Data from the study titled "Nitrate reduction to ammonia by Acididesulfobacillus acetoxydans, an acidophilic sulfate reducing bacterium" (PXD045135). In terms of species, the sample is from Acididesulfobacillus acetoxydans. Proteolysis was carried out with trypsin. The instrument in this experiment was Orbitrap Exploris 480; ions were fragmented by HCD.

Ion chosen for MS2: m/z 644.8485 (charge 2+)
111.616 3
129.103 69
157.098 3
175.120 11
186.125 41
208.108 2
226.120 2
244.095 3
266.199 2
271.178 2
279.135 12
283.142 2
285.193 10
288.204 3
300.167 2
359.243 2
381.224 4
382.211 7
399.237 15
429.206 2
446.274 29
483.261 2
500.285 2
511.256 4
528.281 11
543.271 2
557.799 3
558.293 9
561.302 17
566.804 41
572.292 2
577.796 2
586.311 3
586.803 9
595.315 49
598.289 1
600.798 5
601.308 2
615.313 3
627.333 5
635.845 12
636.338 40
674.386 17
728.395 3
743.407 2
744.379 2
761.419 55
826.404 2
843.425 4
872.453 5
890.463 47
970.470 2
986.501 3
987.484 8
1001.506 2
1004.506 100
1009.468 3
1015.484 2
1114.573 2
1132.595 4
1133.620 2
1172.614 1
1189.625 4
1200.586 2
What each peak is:
175.120,y1 +R
288.204,y2 +L
359.243,y3 +A
446.274,y4 +S
561.302,y5 +D
674.386,y6 +L
761.419,y7 +S
890.463,y8 +E
1004.506,y9 +N
1132.595,y10 +K
566.804,y10++
1189.625,y11 +G
595.315,y11++
157.098,b2 +VG
285.193,b3 +K
399.237,b4 +N
528.281,b5 +E
615.313,b6 +S
728.395,b7 +L
843.425,b8 +D
1114.573,b11 +SAL
271.178,y2-NH3
743.407,y7-H2O
872.453,y8-H2O
986.501,y9-H2O
987.484,y9-NH3
558.293,y10-NH3++
586.311,y11-H2O++
586.803,y11-NH3++
381.224,b4-H2O
382.211,b4-NH3
511.256,b5-NH3
598.289,b6-NH3
826.404,b8-NH3
129.103,a2
500.285,a5
635.845,p-H2O++
636.338,p-NH3++
186.125,int(GK)
244.095,int(NE)
300.167,int(GKN)
Hits: {"VGKNESLDSALR": "99%"}
Modifications: none
Elemental formula: C53H93N17O20
Monoisotopic mass: 1287.6783 Da
Mass error: +3.2 ppm
Explained intensity: 91%
Protein: Small ribosomal subunit protein bS21 (rpsU, A0A8S0W5U5)
Protein positions: 6-17
Neutral mass: 1287.682 Da